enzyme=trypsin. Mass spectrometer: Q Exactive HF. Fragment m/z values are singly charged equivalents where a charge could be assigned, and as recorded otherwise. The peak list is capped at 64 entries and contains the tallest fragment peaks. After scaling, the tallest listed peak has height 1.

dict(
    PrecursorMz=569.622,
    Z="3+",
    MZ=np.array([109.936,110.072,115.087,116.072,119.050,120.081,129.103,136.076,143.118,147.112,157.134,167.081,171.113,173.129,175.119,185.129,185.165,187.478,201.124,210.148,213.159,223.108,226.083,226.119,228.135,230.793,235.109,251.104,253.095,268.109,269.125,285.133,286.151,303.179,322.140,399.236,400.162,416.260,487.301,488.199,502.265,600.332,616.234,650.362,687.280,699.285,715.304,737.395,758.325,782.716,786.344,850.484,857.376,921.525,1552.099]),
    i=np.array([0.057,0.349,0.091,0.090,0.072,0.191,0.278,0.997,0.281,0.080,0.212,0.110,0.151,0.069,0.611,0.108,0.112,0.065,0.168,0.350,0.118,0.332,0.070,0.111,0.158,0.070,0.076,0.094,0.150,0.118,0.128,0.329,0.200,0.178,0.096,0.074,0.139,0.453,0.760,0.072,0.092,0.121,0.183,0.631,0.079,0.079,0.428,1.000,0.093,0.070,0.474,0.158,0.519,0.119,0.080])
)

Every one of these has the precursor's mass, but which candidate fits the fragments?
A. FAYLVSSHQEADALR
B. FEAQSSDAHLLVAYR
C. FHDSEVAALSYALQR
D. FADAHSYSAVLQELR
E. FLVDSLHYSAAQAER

C
b and y ions that find a matching peak: 1 for A, 1 for B, 14 for C, 1 for D and 1 for E.

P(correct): 99%
Peak identities: y1 175.119; y2 303.179; y3 416.260; y4 487.301; y5 650.362; y6 737.395; y7 850.484; y8 921.525; b2 285.133; b3 400.162; b5 616.234; b6 715.304; b7 786.344; b8 857.376; y2-NH3 286.151; y3-NH3 399.236; internal-VA-CO 143.118; internal-AL-CO 157.134; internal-VA 171.113; internal-LS-CO 173.129; internal-AL 185.129; internal-LS 201.124; internal-SY-CO 223.108; internal-YA 235.109; internal-SY 251.104; internal-HD 253.095; internal-SYA 322.140; Imm-H 110.072; Imm-F 120.081; Imm-Y 136.076